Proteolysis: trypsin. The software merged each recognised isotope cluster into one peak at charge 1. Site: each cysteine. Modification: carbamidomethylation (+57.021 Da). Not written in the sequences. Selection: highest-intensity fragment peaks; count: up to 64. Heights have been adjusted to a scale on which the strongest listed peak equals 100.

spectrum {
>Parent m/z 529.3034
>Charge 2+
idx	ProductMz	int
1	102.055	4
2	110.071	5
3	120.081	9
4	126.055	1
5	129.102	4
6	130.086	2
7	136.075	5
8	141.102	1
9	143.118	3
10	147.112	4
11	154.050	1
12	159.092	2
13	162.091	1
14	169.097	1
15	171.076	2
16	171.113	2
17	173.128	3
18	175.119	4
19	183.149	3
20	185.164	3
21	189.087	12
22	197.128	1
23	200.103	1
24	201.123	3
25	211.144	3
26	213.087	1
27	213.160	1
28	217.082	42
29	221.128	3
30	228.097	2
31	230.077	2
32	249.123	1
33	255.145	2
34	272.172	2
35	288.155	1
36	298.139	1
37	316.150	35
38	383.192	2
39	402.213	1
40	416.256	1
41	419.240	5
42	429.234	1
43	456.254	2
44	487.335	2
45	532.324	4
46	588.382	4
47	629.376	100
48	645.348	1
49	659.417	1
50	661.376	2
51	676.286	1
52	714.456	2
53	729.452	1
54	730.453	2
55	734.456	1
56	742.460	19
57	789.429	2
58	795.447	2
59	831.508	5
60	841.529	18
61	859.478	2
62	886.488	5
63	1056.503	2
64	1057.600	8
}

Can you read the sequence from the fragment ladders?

The precursor's neutral mass is 1056.592 Da, given m/z 529.3034 and charge 2+.

y ladder as read from the C-terminus, with water plus a proton (19.018) as the base:
y1 175.119: +156.101 = R
y2 272.172: +97.053 = P
y3 419.240: +147.068 = F
y4 532.324: +113.084 = L/I
y5 629.376: +97.052 = P
y6 742.460: +113.084 = L/I
y7 841.529: +99.069 = V
Remaining mass between the last y ion and MH+: 216.07 = a mass that would fit D + T, or E + S

Here is the b series, read from the N-terminus and starting from a proton (1.007):
b2 217.082: +216.075 = a mass that would fit D + T, or E + S
b3 316.150: +99.068 = V
b4 429.234: +113.084 = L/I

Sequence with mass gaps: {216.075}VLPLFPR. Leu and Ile weigh the same, so both are written L.

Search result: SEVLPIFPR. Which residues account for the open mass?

216.075 = SE (calculated 216.075)
The peptide's calculated mass is 1056.597 Da.

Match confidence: 99%
Assignments: 102.055 imm(E), 120.081 imm(F), 175.119 y1, 183.149 internal-LP-CO, 185.164 internal-VL-CO, 189.087 a2, 211.144 internal-LP, 213.160 internal-VL, 217.082 b2, 255.145 y2-NH3, 272.172 y2, 288.155 a3, 298.139 b3-H2O, 316.150 b3, 402.213 y3-NH3, 419.240 y3, 429.234 b4, 532.324 y4, 629.376 y5, 742.460 y6, 841.529 y7, 1057.600 p